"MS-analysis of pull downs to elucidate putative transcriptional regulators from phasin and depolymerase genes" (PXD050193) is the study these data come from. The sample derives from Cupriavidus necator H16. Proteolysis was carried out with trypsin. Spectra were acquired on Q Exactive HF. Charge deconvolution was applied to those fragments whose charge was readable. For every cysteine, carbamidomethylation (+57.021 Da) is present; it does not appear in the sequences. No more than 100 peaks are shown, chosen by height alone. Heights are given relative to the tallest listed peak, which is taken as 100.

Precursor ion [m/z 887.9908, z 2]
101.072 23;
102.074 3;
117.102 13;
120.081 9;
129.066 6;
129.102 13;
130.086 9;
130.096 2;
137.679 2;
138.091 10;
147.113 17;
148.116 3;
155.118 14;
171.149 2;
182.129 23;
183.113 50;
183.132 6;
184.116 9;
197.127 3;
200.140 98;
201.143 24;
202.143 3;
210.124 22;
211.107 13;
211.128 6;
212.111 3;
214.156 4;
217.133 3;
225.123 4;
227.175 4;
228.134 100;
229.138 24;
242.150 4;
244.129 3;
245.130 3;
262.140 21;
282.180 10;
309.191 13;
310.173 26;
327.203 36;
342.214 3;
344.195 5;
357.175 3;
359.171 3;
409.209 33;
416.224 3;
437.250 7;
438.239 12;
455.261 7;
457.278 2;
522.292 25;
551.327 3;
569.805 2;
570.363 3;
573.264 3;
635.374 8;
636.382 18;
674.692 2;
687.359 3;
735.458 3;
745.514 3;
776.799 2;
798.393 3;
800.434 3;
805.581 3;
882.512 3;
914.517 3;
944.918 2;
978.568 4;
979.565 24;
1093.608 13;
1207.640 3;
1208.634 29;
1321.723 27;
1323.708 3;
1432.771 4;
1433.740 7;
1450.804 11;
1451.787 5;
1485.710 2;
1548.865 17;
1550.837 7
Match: QVVQLDNPFVLLFDK [almost certain, 99%]
Molecular formula: C84H131N19O23
Calculated mass: 1773.9665 Da
Matched intensity: 62%
Bonds covered: 10 of 14
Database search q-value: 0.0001
Source protein: Chaperonin GroEL (groEL, Q0KDR7)
Precursor neutral mass: 1773.967 Da
Residues the ladder does not order: Q1-V2, D6-N7, P8-V10
Peaks accounted for: 101.072 a(1), 102.074 a(1) M+1, 120.081 immonium F, 129.102 y(1)-H2O, 130.086 y(1)-NH3, 147.113 y(1), 148.116 y(1) M+1, 200.140 a(2), 201.143 a(2) M+1, 210.124 b(2)-H2O, 211.107 b(2)-NH3, 211.128 b(2)-H2O M+1, 212.111 b(2)-NH3 M+1, 214.156 int. QL-CO, 217.133 int. PF-CO, 227.175 int. LL, 228.134 b(2), 229.138 b(2) M+1, 242.150 int. QL, 244.129 y(2)-H2O, 245.130 int. PF, 262.140 y(2), 309.191 b(3)-H2O, 310.173 b(3)-NH3, 327.203 b(3), 344.195 int. PFV, 357.175 int. QLD, 359.171 int. NPF, 409.209 y(3), 437.250 b(4)-H2O, 438.239 b(4)-NH3, 455.261 b(4), 457.278 int. PFVL, 522.292 y(4), 570.363 int. PFVLL, 635.374 y(5), 978.568 y(8), 1207.640 y(10)